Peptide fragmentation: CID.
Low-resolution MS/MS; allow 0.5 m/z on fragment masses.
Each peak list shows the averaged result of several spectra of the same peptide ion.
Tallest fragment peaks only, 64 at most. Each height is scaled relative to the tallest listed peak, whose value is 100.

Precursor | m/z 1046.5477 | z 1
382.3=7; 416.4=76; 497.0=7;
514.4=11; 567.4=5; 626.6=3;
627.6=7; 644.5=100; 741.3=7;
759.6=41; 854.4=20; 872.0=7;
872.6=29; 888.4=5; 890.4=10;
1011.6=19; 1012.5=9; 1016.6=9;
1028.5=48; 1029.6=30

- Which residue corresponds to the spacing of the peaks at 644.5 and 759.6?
  The gap equals 115.1 and corresponds to aspartate (D), which has a residue mass of 115.0.

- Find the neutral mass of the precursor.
  Subtract 1.00728 from the m/z and multiply the result by 1: 1045.540 Da.

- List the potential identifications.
  SAEDLDKLR [0.99]

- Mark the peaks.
  416.4	y(3)
514.4	y(4)-NH3
644.5	y(5)
741.3	b(7)-H2O
759.6	y(6)
854.4	b(8)-H2O
872.6	b(8)
1028.5	prec-H2O

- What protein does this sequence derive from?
  Glutathione S-transferase A1 (GSTA1, P08263), residues 37 to 45 (shared; other genes: 2).